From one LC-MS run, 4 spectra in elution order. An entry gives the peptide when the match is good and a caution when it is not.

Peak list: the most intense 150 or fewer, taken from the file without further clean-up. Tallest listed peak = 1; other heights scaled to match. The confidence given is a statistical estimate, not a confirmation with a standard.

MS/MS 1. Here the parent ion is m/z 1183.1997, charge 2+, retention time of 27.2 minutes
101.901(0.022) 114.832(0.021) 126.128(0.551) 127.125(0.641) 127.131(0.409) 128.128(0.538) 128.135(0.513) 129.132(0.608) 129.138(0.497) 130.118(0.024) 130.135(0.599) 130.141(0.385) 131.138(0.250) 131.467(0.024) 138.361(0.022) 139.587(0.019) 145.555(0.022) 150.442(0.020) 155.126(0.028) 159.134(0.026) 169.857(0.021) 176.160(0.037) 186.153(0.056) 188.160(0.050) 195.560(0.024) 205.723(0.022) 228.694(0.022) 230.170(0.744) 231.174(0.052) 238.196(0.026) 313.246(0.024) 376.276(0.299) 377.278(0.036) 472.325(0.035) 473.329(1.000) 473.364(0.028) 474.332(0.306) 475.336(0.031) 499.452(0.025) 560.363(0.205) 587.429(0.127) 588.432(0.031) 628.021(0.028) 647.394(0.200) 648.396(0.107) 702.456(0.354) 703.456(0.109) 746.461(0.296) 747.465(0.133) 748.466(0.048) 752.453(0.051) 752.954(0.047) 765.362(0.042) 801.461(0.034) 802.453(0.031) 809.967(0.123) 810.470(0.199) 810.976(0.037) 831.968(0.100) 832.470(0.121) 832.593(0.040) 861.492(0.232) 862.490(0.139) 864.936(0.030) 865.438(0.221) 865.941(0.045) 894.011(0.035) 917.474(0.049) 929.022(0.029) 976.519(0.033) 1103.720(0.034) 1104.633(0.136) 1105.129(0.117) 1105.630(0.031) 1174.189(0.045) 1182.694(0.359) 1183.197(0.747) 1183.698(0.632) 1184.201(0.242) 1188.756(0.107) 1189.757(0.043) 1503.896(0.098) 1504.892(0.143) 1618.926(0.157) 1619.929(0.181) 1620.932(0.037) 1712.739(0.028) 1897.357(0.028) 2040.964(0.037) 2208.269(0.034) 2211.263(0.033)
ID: [+229.1629]-K[+229.1629]DK[+229.1629]EVTDDVSSPK[+229.1629] isolated at M+1
Confidence: 99%
Close rivals: nothing close
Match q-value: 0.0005
From protein: Triadin (Trdn, E9Q9K5)
Identified fragments:
reporter 126.13
reporter 127.13
reporter 127.13
reporter 128.13
reporter 128.14
reporter 129.13
reporter 129.14
reporter 130.14
reporter 130.14
reporter 131.14
intact tag 230.17
intact tag isotope 231.17
y1+ 376.28
y1+ isotope 377.28
y2+ 473.33
y2+ isotope 474.33
y2+ 2nd isotope 475.34
y3+ 560.36
b1+ 587.43
b1+ isotope 588.43
y4+ 647.39
y4+ isotope 648.40
b2+ 702.46
b2+ isotope 703.46
y5+ 746.46
y5+ isotope 747.47
y5+ 2nd isotope 748.47
b7++ 752.45
b7++ isotope 752.95
b8-NH3++ 801.46
b8++ 809.97
b8++ isotope 810.47
b8++ 2nd isotope 810.98
y11++ 831.97
y11++ isotope 832.47
y6+ 861.49
y6+ isotope 862.49
b10-H2O++ 894.01
y7+ 976.52
precursor-NH3++ 1174.19
precursor++ 1182.69
precursor++ isotope 1183.20
precursor++ 2nd isotope 1183.70
precursor++ 3rd isotope 1184.20
b4+ 1188.76
b4+ isotope 1189.76
b7+ 1503.90
b7+ isotope 1504.89
b8+ 1618.93
b8+ isotope 1619.93
b8+ 2nd isotope 1620.93

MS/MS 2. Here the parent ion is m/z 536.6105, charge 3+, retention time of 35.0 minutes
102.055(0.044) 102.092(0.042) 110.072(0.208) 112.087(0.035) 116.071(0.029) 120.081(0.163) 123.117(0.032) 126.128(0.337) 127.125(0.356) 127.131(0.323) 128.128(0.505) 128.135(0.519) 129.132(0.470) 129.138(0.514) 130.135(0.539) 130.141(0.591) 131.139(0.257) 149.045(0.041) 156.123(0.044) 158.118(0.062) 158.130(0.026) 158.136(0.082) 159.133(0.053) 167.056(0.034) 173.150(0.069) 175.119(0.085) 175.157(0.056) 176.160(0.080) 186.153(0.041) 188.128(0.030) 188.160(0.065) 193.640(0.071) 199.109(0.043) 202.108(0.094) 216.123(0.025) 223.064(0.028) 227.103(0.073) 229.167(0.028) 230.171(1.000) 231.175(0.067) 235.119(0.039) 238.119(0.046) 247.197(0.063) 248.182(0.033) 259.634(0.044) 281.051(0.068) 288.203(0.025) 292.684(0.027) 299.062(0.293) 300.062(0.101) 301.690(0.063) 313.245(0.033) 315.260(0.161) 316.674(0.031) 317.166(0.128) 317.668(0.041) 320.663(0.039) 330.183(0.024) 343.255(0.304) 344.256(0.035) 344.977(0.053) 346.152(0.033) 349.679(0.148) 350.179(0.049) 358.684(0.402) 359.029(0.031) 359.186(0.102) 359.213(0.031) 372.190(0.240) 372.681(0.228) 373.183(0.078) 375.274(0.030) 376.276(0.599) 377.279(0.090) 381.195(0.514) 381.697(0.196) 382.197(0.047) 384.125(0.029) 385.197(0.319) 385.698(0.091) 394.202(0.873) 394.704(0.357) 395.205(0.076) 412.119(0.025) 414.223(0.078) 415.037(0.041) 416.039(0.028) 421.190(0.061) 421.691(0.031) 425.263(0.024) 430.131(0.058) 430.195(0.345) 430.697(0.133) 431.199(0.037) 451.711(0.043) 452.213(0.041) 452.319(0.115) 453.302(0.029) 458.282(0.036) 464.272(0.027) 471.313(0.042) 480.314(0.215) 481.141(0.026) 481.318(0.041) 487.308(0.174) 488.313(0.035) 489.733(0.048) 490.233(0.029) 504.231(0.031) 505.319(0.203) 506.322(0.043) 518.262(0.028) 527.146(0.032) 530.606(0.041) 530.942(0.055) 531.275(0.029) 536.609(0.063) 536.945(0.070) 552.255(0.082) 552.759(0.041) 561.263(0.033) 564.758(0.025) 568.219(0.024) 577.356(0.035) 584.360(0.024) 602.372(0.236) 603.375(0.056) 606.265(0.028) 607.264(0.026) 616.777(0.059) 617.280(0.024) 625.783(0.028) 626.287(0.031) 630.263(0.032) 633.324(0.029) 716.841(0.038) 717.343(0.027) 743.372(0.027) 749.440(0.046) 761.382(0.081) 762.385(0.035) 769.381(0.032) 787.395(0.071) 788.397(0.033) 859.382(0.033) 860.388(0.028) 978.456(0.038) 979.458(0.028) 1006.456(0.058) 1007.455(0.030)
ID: [+229.1629]-LHPEDFPEK[+229.1629] with a calcium ion in place of two protons (+37.947 Da) (unlocalised)
Confidence: 90%
Close rivals: nothing close
From protein: NADH dehydrogenase [ubiquinone] 1 subunit C2 (Ndufc2, Q9CQ54)
Identified fragments:
imm E 102.06
imm H 110.07
imm F 120.08
reporter 126.13
reporter 127.13
reporter 127.13
reporter 128.13
reporter 128.14
reporter 129.13
reporter 129.14
reporter 130.14
reporter 130.14
reporter 131.14
intact tag 230.17
intact tag isotope 231.18
y3-H2O++ 292.68
y3++ 301.69
a1+ 315.26
b1+ 343.26
b1+ isotope 344.26
b4++ 372.68
b4++ isotope 373.18
y1+ 376.28
y1+ isotope 377.28
b5-H2O++ 421.19
b5-H2O++ isotope 421.69
b5++ 430.20
b5++ isotope 430.70
b5++ 2nd isotope 431.20
a2+ 452.32
b2+ 480.31
b2+ isotope 481.32
y2-H2O+ 487.31
y2-H2O+ isotope 488.31
y2+ 505.32
y2+ isotope 506.32
internal-PE[+37.9469]DF 527.15
precursor-H2O+++ 530.61
precursor-H2O+++ isotope 530.94
precursor-H2O+++ 2nd isotope 531.28
precursor+++ 536.61
precursor+++ isotope 536.95
b7++ 552.26
b7++ isotope 552.76
y7++ 564.76
y3-H2O+ 584.36
y3+ 602.37
y3+ isotope 603.38
b8++ 616.78
b8++ isotope 617.28
y4+ 749.44
b5+ 859.38
b5+ isotope 860.39
a6+ 978.46
a6+ isotope 979.46
b6+ 1006.46
b6+ isotope 1007.46

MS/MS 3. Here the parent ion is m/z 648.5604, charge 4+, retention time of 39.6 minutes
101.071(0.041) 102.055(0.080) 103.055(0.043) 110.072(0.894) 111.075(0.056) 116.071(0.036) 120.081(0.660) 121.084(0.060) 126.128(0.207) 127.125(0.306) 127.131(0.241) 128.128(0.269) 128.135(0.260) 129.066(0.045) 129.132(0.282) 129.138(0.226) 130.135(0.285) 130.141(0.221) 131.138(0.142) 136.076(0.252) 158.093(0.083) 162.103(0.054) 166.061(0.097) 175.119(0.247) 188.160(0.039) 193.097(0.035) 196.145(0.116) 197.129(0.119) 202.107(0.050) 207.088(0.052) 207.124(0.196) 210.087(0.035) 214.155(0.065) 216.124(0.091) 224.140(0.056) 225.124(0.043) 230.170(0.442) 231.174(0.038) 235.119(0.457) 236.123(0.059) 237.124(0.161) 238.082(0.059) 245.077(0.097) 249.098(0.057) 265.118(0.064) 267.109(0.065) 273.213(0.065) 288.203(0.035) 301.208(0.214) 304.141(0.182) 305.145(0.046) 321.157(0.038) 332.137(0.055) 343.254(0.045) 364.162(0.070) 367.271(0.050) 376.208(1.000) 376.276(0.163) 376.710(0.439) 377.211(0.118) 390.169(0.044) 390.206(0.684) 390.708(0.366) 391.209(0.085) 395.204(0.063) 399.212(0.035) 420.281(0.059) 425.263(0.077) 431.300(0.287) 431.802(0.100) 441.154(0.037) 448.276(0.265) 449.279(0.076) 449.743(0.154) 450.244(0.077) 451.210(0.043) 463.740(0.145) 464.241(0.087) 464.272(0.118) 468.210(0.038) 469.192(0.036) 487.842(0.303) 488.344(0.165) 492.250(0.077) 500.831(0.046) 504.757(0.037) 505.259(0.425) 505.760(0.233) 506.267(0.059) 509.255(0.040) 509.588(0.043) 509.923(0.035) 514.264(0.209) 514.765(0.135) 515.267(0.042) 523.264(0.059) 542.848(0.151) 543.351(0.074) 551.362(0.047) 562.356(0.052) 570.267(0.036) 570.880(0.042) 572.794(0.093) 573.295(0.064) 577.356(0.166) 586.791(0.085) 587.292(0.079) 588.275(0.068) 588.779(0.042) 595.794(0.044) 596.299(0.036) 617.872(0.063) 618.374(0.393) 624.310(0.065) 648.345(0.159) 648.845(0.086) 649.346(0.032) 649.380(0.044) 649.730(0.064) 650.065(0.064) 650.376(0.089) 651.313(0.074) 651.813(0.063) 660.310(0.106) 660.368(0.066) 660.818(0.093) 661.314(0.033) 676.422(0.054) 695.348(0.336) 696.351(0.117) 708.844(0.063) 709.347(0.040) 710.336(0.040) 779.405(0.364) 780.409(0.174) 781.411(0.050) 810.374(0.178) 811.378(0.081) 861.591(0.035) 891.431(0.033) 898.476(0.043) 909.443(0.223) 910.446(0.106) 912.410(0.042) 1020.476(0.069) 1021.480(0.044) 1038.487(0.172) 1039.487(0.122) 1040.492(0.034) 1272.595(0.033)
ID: not identified

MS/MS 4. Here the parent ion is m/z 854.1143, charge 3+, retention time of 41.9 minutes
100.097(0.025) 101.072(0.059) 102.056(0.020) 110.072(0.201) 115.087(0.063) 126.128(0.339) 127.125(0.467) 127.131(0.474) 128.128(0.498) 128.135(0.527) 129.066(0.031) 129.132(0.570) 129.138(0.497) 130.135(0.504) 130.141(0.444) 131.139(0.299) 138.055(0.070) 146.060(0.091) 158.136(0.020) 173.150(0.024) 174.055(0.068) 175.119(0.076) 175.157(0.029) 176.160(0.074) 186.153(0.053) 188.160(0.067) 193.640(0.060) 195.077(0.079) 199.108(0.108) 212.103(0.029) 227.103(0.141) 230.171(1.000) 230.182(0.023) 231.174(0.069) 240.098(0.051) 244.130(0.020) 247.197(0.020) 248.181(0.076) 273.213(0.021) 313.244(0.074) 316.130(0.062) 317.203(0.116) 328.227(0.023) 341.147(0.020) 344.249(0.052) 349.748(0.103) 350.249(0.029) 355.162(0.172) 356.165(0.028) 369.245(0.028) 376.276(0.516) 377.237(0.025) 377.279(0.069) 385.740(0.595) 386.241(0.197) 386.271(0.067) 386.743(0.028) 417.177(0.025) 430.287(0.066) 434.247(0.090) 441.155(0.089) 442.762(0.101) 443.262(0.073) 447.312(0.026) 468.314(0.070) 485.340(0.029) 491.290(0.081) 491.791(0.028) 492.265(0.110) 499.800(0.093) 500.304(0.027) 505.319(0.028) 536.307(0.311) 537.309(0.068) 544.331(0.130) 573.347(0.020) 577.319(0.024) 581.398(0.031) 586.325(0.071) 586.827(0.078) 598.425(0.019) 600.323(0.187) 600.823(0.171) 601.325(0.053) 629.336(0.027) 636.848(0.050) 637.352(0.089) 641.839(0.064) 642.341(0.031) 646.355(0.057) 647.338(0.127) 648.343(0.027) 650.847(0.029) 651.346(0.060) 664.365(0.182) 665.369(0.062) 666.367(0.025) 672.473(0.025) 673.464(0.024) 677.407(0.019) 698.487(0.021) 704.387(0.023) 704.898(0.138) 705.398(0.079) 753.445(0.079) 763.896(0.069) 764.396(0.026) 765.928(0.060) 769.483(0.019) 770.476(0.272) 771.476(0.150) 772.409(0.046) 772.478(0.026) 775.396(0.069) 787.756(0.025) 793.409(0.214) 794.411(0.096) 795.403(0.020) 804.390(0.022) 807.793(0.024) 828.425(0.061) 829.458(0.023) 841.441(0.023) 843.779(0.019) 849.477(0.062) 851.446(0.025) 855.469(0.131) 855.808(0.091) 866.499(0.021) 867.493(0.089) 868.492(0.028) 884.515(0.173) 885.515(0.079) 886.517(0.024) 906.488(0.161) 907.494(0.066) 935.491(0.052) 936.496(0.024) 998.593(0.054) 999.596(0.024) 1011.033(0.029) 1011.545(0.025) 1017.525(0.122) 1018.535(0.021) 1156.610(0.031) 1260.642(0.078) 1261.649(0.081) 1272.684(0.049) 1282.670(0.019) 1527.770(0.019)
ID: [+229.1629]-RVIGDNPW[+31.9898]TPEQLEQC[+57.0215]K[+229.1629]
Confidence: 90%
Close rivals: nothing close
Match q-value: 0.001
From protein: Proteasome adapter and scaffold protein ECM29 (Ecpas, Q6PDI5)
Identified fragments:
imm Q 101.07
imm E 102.06
reporter 126.13
reporter 127.13
reporter 127.13
reporter 128.13
reporter 128.14
reporter 129.13
reporter 129.14
reporter 130.14
reporter 130.14
reporter 131.14
b1++ 193.64
internal-TP 199.11
internal-NP 212.10
internal-PE 227.10
intact tag 230.17
intact tag isotope 231.17
internal-PW[+31.9898] 316.13
b4++ 328.23
internal-PEQ 355.16
internal-PEQ isotope 356.17
y1+ 376.28
y1+ isotope 377.28
b5++ 385.74
b5++ isotope 386.24
b1+ 386.27
b5++ 2nd isotope 386.74
internal-PW[+31.9898]T 417.18
b6-NH3++ 434.25
b6++ 442.76
b6++ isotope 443.26
b2-NH3+ 468.31
b2+ 485.34
b7++ 491.29
b7++ isotope 491.79
y2+ 536.31
y2+ isotope 537.31
b3-NH3+ 581.40
b3+ 598.43
b8++ 600.32
b8++ isotope 600.82
b8++ 2nd isotope 601.33
b9-H2O++ 641.84
b9-H2O++ isotope 642.34
y3-H2O+ 646.36
y3-NH3+ 647.34
y3-NH3+ isotope 648.34
b9++ 650.85
y3+ 664.37
y3+ isotope 665.37
y3+ 2nd isotope 666.37
b5-NH3+ 753.45
b11++ 763.90
b11++ isotope 764.40
b5+ 770.48
b5+ isotope 771.48
b5+ 2nd isotope 772.48
y4-H2O+ 775.40
y4+ 793.41
y4+ isotope 794.41
b6-H2O+ 866.50
b6-NH3+ 867.49
b6-NH3+ isotope 868.49
b6+ 884.52
b6+ isotope 885.52
b6+ 2nd isotope 886.52
y5+ 906.49
y5+ isotope 907.49
y6-NH3+ 1017.53
y6-NH3+ isotope 1018.54
y8+ 1260.64
y8+ isotope 1261.65
b9-H2O+ 1282.67

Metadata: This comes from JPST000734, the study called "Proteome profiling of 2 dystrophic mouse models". The biological source of the sample is Mus musculus. The sample: strain: C57BL/6 background; material: tibialis anterior muscle; health: mixed: healthy and Duchenne muscular dystrophy models; time: 16 weeks of age; multiplexed genotypes: wild type, mdx, mdx52 (3 mice each); fraction: IEF fraction 62. Digestion of the proteins employed trypsin. The instrument was Q Exactive, and the fragmentation method was HCD.